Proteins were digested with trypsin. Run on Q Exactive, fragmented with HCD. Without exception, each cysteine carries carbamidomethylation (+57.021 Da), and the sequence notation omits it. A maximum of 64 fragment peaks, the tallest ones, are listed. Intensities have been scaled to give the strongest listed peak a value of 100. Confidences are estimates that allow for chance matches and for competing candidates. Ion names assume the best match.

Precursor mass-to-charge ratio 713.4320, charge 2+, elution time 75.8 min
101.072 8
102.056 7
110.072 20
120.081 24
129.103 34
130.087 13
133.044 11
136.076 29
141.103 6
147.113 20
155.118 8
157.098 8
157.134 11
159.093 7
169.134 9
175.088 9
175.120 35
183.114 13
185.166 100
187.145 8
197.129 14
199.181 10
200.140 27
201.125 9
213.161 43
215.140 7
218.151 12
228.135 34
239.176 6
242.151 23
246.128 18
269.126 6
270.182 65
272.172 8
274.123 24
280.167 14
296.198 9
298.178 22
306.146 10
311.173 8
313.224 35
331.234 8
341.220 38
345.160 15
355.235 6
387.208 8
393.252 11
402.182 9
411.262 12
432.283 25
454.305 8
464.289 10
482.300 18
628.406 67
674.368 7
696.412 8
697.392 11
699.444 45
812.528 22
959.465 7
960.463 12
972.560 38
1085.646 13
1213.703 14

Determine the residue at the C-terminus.
K, lysine.

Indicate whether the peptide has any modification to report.
No, none.

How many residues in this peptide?
Its length is 14 residues.

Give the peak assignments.
147.113 (y1 +K), 218.151 (y2 +A), 331.234 (y3 +L), 432.283 (y4 +T), 628.406 (y6 +PV), 699.444 (y7 +A), 812.528 (y8 +I), 972.560 (y9 +C), 1085.646 (y10 +I), 1213.703 (y12 +GA), 213.161 (b2 +IV), 270.182 (b3 +G), 341.220 (b4 +A), 454.305 (b5 +I), 129.103 (y1-H2O), 130.087 (y1-NH3), 200.140 (y2-H2O), 201.125 (y2-NH3), 313.224 (y3-H2O), 185.166 (a2), 157.098 (int. VG), 169.134 (int. PV-CO), 187.145 (int. TL-CO), 197.129 (int. PV), 215.140 (int. TL), 228.135 (int. VGA), 242.151 (int. GAI), 246.128 (int. IC-CO), 274.123 (int. IC), 280.167 (int. PVT-H2O), 298.178 (int. PVT), 345.160 (int. AIC), 387.208 (int. ICI), 402.182 (int. GAIC), 411.262 (int. PVTL), 482.300 (int. PVTLA), 133.044 (Imm-C(cam))

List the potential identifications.
IVGAICIAPVTLAK, firm, 99%